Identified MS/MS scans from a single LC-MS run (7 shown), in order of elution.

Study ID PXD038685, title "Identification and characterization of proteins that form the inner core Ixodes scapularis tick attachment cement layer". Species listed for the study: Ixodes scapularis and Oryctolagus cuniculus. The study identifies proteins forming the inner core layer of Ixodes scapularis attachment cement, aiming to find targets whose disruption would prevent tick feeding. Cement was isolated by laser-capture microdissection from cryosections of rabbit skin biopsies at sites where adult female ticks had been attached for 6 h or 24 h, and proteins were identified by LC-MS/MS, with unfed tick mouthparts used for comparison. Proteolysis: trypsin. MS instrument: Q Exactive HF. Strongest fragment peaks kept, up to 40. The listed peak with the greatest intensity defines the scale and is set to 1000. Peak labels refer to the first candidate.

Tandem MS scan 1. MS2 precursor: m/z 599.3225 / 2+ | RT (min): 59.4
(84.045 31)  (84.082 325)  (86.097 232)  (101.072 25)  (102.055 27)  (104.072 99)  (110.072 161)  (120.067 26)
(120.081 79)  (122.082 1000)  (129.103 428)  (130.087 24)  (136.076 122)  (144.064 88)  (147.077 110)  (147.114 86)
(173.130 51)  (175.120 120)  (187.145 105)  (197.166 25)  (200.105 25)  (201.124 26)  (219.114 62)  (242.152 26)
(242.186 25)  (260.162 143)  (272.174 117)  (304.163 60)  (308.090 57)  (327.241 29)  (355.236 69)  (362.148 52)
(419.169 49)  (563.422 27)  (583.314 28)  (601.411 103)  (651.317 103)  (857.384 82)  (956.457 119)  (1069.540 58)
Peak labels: 175.120 (y1); 857.384 (y7); 956.457 (y8); 1069.540 (y9); 242.186 (b2); 84.045 (imm E-H2O); 84.082 (imm K-NH3); 86.097 (imm L/I); 102.055 (imm E); 136.076 (imm Y)
Best candidate: KIVSEMAYTR [0.90]

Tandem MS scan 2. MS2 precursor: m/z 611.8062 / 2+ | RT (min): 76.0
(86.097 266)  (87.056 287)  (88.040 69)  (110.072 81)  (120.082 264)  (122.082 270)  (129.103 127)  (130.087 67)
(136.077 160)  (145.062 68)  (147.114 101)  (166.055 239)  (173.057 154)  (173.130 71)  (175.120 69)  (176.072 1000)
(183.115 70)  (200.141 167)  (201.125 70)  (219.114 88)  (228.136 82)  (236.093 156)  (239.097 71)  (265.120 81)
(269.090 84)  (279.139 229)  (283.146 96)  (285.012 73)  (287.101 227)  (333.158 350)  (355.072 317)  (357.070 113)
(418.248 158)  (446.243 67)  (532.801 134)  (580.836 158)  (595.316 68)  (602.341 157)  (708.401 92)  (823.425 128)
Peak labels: 147.114 (y1); 595.316 (y5); 708.401 (y6); 823.425 (y7); 173.057 (b2); 287.101 (b3); 129.103 (y1-H2O); 130.087 (y1-NH3); 269.090 (b3-H2O); 88.040 (a1); 145.062 (a2); 86.097 (imm L/I); 87.056 (imm N); 136.077 (imm Y)
Best candidate: DGNIDIEGYVK [0.99]

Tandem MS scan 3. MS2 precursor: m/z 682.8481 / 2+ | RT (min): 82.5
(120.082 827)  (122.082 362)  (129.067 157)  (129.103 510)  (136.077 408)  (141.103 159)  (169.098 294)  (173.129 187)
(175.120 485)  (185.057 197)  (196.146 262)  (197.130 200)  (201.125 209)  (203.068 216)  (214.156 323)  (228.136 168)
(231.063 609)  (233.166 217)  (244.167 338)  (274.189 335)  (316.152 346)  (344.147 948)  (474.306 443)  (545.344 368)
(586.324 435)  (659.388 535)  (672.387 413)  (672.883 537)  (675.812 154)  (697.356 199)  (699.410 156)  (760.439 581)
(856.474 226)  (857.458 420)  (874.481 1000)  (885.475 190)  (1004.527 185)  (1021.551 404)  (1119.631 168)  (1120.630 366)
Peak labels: 175.120 (y1); 274.189 (y2); 474.306 (y4); 545.344 (y5); 659.388 (y6); 760.439 (y7); 874.481 (y8); 1021.551 (y9); 231.063 (b2); 344.147 (b3); 856.474 (y8-H2O); 857.458 (y8-NH3); 1004.527 (y9-NH3); 203.068 (a2); 316.152 (a3); 173.129 (SI-CO internal); 201.125 (SI internal); 120.082 (imm F)
Best candidate: DDLFNTNASIVR [0.99]

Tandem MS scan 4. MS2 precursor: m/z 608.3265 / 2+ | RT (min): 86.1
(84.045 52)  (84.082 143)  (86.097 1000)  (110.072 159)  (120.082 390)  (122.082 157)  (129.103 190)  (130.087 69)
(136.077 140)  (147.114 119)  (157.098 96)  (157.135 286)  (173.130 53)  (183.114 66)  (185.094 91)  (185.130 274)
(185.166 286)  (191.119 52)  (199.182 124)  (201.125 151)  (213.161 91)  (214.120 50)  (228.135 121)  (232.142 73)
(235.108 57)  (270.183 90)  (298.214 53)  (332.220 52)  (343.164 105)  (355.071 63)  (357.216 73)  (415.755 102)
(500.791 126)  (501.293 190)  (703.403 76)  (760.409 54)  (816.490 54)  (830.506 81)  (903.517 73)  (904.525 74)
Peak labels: 147.114 (y1); 760.409 (y6); 228.135 (b2); 343.164 (b3); 129.103 (y1-H2O); 130.087 (y1-NH3); 84.045 (imm E-H2O); 84.082 (imm K-NH3); 86.097 (imm L/I)
Best candidate: LNDLWEGIQK [0.90]

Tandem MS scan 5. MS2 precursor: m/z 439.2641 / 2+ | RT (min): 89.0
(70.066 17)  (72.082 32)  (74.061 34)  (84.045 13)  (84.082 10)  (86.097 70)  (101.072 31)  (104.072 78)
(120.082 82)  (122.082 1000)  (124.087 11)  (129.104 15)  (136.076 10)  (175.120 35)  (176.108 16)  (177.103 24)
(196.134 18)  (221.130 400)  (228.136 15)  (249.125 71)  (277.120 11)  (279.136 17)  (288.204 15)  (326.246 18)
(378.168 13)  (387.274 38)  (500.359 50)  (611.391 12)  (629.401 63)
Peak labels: 175.120 (y1); 288.204 (y2); 387.274 (y3); 500.359 (y4); 629.401 (y5); 249.125 (b2); 378.168 (b3); 611.391 (y5-H2O); 74.061 (a1); 221.130 (a2); 277.120 (FE internal); 326.246 (IVL internal); 72.082 (imm V); 84.045 (imm E-H2O); 86.097 (imm L/I); 120.082 (imm F)
Best candidate: TFEIVLR [0.99]

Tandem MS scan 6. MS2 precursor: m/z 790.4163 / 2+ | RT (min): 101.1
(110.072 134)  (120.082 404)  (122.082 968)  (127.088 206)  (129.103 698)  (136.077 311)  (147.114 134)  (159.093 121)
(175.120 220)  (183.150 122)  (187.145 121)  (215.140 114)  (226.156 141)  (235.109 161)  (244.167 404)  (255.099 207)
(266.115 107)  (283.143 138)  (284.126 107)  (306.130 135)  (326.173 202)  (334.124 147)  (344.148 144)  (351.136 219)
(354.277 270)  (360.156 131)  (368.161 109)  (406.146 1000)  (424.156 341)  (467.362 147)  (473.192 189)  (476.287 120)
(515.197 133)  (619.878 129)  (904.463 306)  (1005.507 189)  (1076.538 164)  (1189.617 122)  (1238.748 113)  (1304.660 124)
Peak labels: 147.114 (y1); 244.167 (y2); 904.463 (y7); 1005.507 (y8); 1076.538 (y9); 1304.660 (y11); 129.103 (y1-H2O); 226.156 (y2-H2O); 120.082 (imm F); 159.093 (imm W)
Best candidate: KFDLATPWETFPK [0.99]

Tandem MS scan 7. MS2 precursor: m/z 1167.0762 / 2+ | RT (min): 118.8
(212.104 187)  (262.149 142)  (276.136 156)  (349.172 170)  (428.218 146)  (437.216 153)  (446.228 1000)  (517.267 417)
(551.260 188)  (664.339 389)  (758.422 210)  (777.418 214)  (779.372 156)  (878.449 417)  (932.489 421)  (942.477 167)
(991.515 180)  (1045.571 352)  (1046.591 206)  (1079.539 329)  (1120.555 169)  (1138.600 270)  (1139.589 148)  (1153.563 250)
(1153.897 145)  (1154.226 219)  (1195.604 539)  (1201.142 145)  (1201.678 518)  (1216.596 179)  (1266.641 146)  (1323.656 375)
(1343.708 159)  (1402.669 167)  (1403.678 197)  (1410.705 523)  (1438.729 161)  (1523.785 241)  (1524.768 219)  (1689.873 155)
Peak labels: 349.172 (y3); 446.228 (y4); 517.267 (y5); 664.339 (y6); 777.418 (y7); 878.449 (y8); 1138.600 (y10); 1195.604 (y11); 1266.641 (y12); 1323.656 (y13); 1410.705 (y14); 1523.785 (y15); 276.136 (b3); 428.218 (y4-H2O); 1120.555 (y10-H2O)
Best candidate: FAGLEEYLSGAGPYTLFAPSDK [0.99]